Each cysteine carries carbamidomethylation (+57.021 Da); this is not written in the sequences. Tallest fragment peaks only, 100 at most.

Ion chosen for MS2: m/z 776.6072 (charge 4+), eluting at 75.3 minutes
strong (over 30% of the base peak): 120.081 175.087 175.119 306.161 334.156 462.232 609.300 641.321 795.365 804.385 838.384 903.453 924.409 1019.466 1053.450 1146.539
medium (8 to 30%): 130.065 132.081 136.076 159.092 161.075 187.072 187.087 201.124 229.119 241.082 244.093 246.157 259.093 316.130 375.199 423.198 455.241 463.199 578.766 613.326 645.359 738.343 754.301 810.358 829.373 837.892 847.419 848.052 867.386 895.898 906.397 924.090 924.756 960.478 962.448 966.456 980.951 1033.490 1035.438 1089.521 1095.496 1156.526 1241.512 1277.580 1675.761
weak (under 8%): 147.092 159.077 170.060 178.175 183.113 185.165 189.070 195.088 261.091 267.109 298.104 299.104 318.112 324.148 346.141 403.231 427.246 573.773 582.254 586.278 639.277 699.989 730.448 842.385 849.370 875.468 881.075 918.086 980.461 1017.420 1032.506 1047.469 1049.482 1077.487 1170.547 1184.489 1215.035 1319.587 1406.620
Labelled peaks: y_1 at 175.119 | y_3 at 403.231 | y_5 at 645.359 | y_7 at 847.419 | y_8 at 962.448 | y_9 at 1019.466 | y_10 at 1156.526 | y_10++ at 578.766 | y_11 at 1319.587 | y_15 at 1675.761 | y_15++ at 838.384 | y_16++ at 895.898 | y_18++ at 980.951 | y_19++ at 1049.482 | y_19+++ at 699.989 | y_22++ at 1215.035 | y_22+++ at 810.358 | y_23+++ at 848.052 | y_24+++ at 881.075 | y_25+++ at 924.090 | b_2 at 334.156 | b_3 at 463.199 | b_15++ at 842.385 | y_15-H2O++ at 829.373 | a_2 at 306.161 | int(HGID) at 423.198 | immonium F at 120.081 | immonium Y at 136.076 | immonium W at 159.092
Likeliest peptide: FWEVISDEHGIDPTGTYHGDSDLQ(+0.98)LDR, probability 95%
Modified residues: deamidation on Q24
Formula: C136H195N35O49
Precursor error: +5.0 ppm
Matched intensity: 34%
Bond coverage: 17 of 26
Source protein: Tubulin beta-7 chain (P09244)
Protein's organism: Gallus gallus
Neutral mass: 3102.400 Da
Stretches of unproven order: F1-W2, S6-E8, G10-I11, P13-G15, S21-D22, L23-Q24, L25-D26

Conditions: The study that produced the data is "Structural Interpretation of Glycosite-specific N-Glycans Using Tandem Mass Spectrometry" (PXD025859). Sample conditions: organism: Mus musculus; material: brain; treatment: sialidase. The enzyme used for digestion was trypsin. MS/MS on Orbitrap Fusion Lumos, fragmentation by HCD.